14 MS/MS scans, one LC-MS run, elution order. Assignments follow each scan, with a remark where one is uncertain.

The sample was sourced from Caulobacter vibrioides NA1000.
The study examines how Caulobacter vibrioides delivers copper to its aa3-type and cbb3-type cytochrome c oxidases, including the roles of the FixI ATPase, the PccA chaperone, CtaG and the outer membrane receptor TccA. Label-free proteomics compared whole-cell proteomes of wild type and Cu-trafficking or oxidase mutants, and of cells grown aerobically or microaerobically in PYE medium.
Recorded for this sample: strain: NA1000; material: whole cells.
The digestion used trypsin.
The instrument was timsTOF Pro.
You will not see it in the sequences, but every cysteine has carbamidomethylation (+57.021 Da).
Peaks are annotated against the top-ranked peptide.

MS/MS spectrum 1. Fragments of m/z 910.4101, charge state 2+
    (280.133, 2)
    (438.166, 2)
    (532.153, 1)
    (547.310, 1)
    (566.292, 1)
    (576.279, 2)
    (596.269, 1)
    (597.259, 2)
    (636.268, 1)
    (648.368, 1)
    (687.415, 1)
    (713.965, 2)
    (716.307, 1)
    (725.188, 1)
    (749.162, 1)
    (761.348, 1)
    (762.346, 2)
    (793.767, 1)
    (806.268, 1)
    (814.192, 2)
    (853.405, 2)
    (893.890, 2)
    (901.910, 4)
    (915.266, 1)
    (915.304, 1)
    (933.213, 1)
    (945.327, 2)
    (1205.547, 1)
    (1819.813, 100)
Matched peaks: {"y5": 576.28, "y7": 761.35, "y12": 1205.55, "b7": 716.31, "b6-H2O": 597.26, "precursor-NH3++": 901.91, "precursor": 1819.81}
Proposed sequence: DGEGQKTAGTNNAANTDR
Conf.: 60%

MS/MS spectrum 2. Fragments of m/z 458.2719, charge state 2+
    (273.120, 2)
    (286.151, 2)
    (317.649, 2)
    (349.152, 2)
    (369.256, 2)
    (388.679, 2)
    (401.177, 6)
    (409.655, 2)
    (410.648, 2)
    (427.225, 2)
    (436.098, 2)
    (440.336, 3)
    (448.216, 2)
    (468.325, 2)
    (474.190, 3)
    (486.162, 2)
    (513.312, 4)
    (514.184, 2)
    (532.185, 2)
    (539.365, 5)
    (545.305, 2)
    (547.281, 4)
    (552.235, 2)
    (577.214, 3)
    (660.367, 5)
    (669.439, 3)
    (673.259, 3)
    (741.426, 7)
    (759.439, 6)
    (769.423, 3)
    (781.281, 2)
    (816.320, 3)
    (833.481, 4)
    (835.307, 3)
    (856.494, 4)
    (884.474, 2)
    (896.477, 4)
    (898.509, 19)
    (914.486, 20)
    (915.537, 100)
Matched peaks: {"y4": 448.22, "y5": 547.28, "y6": 660.37, "y7": 759.44, "b3": 369.26, "b4": 468.33, "b5": 539.37, "b7": 741.43, "y2-NH3": 273.12, "a4": 440.34, "precursor": 915.54}
Proposed sequence: RVIVASDR
Conf.: 90%
Modified residues: none | Bond coverage: 6 of 7 | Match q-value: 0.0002

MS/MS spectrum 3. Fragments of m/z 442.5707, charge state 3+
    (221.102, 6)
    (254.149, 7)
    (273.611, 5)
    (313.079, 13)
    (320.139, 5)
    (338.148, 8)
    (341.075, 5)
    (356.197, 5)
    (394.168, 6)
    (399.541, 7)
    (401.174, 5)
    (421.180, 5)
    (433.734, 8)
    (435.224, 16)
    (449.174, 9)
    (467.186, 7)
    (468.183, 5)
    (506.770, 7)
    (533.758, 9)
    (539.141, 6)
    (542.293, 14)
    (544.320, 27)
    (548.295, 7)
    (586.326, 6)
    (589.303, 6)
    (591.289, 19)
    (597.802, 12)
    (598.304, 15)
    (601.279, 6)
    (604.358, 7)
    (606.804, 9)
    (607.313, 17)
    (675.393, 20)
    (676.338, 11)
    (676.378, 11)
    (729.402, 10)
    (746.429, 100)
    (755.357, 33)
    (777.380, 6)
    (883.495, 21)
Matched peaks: {"y5": 604.36, "y6": 675.39, "y7": 746.43, "y8": 883.50, "y9++": 506.77, "y10++": 542.29, "y11++": 606.80, "y7-NH3": 729.40, "y8-NH3++": 433.73, "y11-H2O++": 597.80, "y11-NH3++": 598.30, "int. AEH": 338.15, "int. EAEH": 467.19}
Proposed sequence: IEAEHAAGRPFK
Conf.: 99%
Modified residues: none | Bond coverage: 7 of 11 | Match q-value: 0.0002

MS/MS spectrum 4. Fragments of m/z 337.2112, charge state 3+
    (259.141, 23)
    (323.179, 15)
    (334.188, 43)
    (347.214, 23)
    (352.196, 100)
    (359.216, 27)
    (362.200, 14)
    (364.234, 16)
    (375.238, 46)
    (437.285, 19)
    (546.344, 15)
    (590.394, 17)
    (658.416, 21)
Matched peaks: {"y3": 375.24, "y6": 658.42, "b3": 352.20, "y2-NH3": 259.14, "b3-H2O": 334.19, "int. IHI": 364.23}
Proposed sequence: TIHIAVVTR
Conf.: 85%
Modified residues: none | Bond coverage: 2 of 8 | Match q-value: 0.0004

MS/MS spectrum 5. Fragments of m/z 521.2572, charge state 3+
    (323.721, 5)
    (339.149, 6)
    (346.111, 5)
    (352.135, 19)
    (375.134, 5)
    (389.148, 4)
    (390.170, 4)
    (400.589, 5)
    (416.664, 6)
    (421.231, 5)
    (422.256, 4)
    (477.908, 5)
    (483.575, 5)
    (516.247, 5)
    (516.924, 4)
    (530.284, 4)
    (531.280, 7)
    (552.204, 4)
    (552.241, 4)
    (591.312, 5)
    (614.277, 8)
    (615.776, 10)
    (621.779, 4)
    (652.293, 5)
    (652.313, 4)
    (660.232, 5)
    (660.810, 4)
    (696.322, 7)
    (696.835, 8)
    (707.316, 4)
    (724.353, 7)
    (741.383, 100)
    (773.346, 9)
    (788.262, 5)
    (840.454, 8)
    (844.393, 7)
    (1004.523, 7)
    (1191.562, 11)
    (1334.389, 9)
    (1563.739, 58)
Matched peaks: {"y4": 530.28, "y6": 741.38, "y7": 840.45, "y10": 1191.56, "y11++": 660.81, "y12++": 696.32, "y6-NH3": 724.35, "y11-NH3++": 652.29, "int. AEMG": 389.15}
Proposed sequence: VAAEMGYVPNHFAR
Conf.: 90%
Modified residues: none | Bond coverage: 6 of 13 | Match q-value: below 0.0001

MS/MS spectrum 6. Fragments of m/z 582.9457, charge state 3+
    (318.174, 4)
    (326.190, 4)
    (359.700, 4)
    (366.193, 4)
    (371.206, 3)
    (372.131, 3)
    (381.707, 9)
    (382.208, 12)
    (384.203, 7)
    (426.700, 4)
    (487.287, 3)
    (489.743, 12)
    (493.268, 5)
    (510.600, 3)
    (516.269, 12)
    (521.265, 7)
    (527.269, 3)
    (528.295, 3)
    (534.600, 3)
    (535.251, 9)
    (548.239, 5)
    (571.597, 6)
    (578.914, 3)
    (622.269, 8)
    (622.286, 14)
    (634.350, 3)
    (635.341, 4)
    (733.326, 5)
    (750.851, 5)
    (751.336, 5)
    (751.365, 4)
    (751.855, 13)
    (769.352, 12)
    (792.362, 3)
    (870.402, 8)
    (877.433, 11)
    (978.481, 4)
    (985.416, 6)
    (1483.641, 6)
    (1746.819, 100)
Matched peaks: {"y4": 535.25, "y5": 622.29, "y6": 769.35, "y7": 870.40, "y12++": 750.85, "b3": 384.20, "b4": 521.27, "b5": 634.35, "b6++": 381.71, "b7": 877.43, "b8": 978.48, "b8++": 489.74, "y6-H2O": 751.34, "y7-H2O++": 426.70, "y9-H2O++": 548.24, "b3-H2O": 366.19, "b13-NH3++": 792.36, "a4": 493.27, "precursor": 1746.82, "int. HHLQ": 516.27}
Proposed sequence: FVHHLQDTFSCLDK
Conf.: 99%
Modified residues: only the fixed ones | Bond coverage: 9 of 13 | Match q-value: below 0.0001

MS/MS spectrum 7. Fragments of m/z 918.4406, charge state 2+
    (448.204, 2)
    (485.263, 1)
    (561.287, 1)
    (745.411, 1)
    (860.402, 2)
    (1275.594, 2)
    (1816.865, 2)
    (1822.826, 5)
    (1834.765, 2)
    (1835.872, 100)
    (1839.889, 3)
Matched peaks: {"y4": 448.20, "y5": 561.29, "y7": 745.41, "b4": 485.26, "b7": 860.40, "b11": 1275.59, "precursor": 1835.87}
Proposed sequence: AAWRPYDACALIEDGK
Conf.: 90%
Modified residues: only the fixed ones | Bond coverage: 5 of 15 | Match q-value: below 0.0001

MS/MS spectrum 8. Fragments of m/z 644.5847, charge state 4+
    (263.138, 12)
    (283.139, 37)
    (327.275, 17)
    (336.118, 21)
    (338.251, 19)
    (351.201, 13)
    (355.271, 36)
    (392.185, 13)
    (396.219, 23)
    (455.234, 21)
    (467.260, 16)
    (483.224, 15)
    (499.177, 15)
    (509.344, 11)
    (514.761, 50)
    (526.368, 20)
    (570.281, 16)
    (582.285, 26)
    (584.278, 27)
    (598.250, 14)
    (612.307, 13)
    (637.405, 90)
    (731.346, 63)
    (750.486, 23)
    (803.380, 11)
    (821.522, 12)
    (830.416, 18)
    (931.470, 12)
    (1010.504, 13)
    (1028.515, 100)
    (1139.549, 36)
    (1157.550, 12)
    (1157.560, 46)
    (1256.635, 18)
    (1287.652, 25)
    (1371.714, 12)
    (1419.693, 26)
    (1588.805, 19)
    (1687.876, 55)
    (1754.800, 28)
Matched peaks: {"y4": 455.23, "y5": 584.28, "y6": 731.35, "y7": 830.42, "y8": 931.47, "y9": 1028.52, "y9++": 514.76, "y10": 1157.56, "y11": 1256.64, "y12": 1419.69, "y15": 1754.80, "b3": 355.27, "b5": 509.34, "b6": 637.41, "b7": 750.49, "b8": 821.52, "y9-H2O": 1010.50, "y10-H2O": 1139.55, "y10-H2O++": 570.28, "a3": 327.28, "int. YV": 263.14, "int. PGQ": 283.14, "int. DGY": 336.12, "int. PGQLA": 467.26, "int. GYYV": 483.22, "int. PGQLAD": 582.29}
Proposed sequence: KILPGQLADGYYVEPTVFEGHNK
Conf.: 99%
Modified residues: none | Bond coverage: 14 of 22 | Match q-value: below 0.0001

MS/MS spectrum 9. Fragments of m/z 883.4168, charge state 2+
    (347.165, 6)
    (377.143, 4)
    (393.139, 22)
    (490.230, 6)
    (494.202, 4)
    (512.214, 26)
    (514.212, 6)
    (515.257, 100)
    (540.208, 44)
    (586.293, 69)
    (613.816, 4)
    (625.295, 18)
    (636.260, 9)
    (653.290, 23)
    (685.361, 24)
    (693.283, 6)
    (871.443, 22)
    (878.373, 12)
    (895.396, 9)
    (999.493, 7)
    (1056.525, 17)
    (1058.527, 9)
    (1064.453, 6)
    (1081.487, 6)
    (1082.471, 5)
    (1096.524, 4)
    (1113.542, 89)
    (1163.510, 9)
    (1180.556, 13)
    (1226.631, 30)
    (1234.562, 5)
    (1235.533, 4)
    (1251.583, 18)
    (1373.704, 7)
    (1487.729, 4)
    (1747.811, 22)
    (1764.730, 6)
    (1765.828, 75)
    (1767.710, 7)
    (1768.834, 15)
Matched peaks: {"y3": 347.17, "y5": 515.26, "y6": 586.29, "y7": 685.36, "y8": 871.44, "y9": 999.49, "y10": 1056.53, "y11": 1113.54, "y12": 1226.63, "y12++": 613.82, "y13": 1373.70, "y14": 1487.73, "b3": 393.14, "b4": 540.21, "b5": 653.29, "b8": 895.40, "b9": 1081.49, "b10": 1180.56, "b11": 1251.58, "y11-NH3": 1096.52, "b5-NH3": 636.26, "b6-NH3": 693.28, "b8-NH3": 878.37, "b9-NH3": 1064.45, "b10-NH3": 1163.51, "b11-NH3": 1234.56, "a4": 512.21, "a5": 625.30, "precursor": 1765.83, "int. DNF": 377.14, "int. DNFI": 490.23}
Proposed sequence: YDNFIGGQWVAPADGR
Conf.: 99%
Modified residues: none | Bond coverage: 11 of 15 | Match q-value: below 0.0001

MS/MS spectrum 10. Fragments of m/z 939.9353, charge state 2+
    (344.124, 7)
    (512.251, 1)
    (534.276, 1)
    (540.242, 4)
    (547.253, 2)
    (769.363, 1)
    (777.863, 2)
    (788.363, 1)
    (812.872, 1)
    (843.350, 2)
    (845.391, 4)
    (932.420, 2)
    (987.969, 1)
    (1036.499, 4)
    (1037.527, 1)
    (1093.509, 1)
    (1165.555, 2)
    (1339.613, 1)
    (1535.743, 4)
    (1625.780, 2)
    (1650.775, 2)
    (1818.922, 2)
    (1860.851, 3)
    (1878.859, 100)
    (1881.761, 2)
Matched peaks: {"y4": 534.28, "y8": 1036.50, "y9": 1165.56, "y11": 1339.61, "y13": 1535.74, "y14": 1650.78, "b3": 344.12, "b5": 540.24, "b8": 843.35, "a5": 512.25, "precursor": 1878.86}
Proposed sequence: MPDPVSSEPELYMEVR
Conf.: 90%
Modified residues: none | Bond coverage: 6 of 15 | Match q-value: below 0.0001

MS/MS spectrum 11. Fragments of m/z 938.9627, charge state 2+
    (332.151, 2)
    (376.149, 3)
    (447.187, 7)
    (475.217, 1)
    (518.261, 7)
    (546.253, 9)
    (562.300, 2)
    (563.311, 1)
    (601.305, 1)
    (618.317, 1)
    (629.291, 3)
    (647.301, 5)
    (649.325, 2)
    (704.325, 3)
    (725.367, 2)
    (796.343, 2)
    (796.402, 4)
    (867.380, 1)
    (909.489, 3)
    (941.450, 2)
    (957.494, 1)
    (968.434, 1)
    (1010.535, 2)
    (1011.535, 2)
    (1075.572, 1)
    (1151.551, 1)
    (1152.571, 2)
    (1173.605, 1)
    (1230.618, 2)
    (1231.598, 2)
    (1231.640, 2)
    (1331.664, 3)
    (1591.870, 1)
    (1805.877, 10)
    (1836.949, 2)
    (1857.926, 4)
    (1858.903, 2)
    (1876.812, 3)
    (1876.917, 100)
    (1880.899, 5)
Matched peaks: {"y5": 562.30, "y6": 725.37, "y7": 796.40, "y8": 909.49, "y9": 1010.54, "y10": 1173.61, "y11": 1230.62, "y12": 1331.66, "y16": 1805.88, "b4": 447.19, "b5": 546.25, "b6": 647.30, "b7": 704.33, "b8": 867.38, "b9": 968.43, "b11": 1152.57, "b6-H2O": 629.29, "a5": 518.26, "precursor": 1876.92, "int. PYD": 376.15, "int. PYDV": 475.22, "y9 iso1": 1011.54}
Proposed sequence: APYDVTGYTLAYQMGVK
Conf.: 99%
Modified residues: none | Bond coverage: 10 of 16 | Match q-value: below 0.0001

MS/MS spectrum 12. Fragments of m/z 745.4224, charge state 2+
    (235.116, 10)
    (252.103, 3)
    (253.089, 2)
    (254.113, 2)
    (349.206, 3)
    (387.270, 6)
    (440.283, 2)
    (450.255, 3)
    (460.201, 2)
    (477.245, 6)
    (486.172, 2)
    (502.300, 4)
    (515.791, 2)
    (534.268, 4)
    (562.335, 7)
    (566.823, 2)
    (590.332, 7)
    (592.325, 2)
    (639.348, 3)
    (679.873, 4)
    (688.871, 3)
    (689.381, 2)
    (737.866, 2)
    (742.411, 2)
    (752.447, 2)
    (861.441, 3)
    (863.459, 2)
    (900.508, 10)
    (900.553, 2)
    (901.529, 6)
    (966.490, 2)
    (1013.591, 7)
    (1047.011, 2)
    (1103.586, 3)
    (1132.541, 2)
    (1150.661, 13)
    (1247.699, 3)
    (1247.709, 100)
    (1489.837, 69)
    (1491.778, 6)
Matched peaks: {"y3": 387.27, "y4": 502.30, "y8": 900.51, "y9": 1013.59, "y10": 1150.66, "y11": 1247.71, "y12++": 688.87, "b4": 477.25, "b5": 590.33, "b10": 1103.59, "y10-H2O++": 566.82, "y12-H2O++": 679.87, "a5": 562.34, "precursor": 1489.84, "int. PHIGE": 534.27}
Proposed sequence: LEPHIGEVLDVLR
Conf.: 99%
Modified residues: none | Bond coverage: 7 of 12 | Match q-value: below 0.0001

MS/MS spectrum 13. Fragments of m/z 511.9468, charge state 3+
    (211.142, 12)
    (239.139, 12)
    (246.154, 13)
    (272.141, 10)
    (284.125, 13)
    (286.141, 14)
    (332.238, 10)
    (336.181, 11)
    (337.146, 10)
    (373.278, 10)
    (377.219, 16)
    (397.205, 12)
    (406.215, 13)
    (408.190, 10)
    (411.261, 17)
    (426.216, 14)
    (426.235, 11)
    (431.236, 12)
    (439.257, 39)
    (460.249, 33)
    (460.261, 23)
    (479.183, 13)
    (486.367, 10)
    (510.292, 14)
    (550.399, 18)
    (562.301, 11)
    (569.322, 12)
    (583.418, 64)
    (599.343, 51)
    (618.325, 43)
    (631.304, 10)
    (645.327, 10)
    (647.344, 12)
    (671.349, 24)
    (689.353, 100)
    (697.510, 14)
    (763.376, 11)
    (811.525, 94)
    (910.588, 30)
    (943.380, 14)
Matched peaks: {"y4": 460.25, "y6": 618.33, "y7": 689.35, "b6": 599.34, "y7-H2O": 671.35, "y7-H2O++": 336.18, "y13-H2O++": 645.33, "b5-H2O": 510.29, "int. GLD": 286.14}
Proposed sequence: IIDVSAFVAGTGLDR
Conf.: 90%
Modified residues: none | Bond coverage: 4 of 14 | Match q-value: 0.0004

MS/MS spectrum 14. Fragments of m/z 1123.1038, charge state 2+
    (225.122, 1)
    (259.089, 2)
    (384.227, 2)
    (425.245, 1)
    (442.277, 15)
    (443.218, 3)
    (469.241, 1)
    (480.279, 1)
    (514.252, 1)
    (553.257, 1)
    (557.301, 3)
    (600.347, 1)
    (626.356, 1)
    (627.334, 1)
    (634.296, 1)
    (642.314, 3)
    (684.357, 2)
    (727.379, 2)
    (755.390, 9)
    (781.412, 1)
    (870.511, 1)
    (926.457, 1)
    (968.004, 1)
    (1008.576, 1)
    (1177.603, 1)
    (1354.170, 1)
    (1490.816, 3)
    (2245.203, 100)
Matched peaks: {"y4": 442.28, "y5": 557.30, "y8": 870.51, "y14": 1490.82, "b4": 443.22, "b6": 627.33, "b7": 684.36, "b8": 755.39, "y4-NH3": 425.25, "precursor": 2245.20}
Proposed sequence: ALEEIAGAPGVVMHTIVDPGLR
Conf.: 90%
Modified residues: none | Bond coverage: 7 of 21 | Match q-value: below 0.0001